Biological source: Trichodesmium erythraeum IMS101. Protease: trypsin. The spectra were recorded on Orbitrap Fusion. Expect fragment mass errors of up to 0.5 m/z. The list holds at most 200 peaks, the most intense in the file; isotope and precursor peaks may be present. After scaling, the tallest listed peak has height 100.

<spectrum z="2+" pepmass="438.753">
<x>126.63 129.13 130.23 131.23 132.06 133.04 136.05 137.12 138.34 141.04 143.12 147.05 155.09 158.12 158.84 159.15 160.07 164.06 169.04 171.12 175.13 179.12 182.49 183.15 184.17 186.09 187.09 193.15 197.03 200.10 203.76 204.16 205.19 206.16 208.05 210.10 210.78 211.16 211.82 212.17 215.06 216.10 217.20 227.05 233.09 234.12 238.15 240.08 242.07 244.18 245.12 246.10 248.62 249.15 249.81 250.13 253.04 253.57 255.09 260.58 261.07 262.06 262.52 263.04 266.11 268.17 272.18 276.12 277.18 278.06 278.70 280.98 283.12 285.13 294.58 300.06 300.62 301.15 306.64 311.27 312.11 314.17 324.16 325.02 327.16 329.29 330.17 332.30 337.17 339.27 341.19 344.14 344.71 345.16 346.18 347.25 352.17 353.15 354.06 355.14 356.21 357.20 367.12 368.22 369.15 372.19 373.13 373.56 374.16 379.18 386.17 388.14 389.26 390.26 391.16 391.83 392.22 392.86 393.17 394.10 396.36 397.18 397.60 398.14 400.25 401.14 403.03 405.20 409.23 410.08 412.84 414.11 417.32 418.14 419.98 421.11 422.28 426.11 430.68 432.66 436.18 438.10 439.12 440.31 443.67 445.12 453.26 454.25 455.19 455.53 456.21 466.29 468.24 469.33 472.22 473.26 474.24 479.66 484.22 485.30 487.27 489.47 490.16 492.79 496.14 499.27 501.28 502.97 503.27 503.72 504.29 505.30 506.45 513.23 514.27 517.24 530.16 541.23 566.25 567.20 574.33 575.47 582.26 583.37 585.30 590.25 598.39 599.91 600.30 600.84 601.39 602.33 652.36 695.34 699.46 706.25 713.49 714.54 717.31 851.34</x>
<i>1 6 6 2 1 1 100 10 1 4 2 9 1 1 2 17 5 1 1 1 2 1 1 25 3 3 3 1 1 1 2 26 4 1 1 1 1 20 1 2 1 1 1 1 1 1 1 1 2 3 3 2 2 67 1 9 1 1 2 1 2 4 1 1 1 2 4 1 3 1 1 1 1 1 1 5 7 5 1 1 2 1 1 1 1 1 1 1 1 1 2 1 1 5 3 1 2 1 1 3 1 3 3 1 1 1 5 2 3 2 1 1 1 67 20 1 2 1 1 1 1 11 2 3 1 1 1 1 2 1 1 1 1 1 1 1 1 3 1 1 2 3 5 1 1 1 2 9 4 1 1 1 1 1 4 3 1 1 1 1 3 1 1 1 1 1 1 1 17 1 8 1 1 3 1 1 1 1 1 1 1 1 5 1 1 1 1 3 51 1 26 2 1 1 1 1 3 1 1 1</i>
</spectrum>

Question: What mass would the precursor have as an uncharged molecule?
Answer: 875.491 Da, from (m/z − 1.00728) × 2.

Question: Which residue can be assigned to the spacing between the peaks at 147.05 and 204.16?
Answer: Subtraction gives 57.11, which matches the residue mass of glycine (G) (57.02).

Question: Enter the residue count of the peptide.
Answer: A total of 7 residues.

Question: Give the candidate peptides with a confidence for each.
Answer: YLPLWGK [99%]

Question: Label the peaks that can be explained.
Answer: y1 (147.05), y2 (204.16), y3 (390.26), y4 (503.27), y5 (600.30), y5 2+ (300.62), y6 (713.49), b2 (277.18), b4 (487.27), y1-H2O (129.13), y2-H2O (186.09), y2-NH3 (187.09), y3-NH3 (373.13), a2 (249.15), W immonium (159.15), y3 isotope (391.16), y6 isotope (714.54)

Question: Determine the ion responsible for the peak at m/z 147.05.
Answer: m/z 147.05 is due to y1, that is, the last residue (K), charge 1+.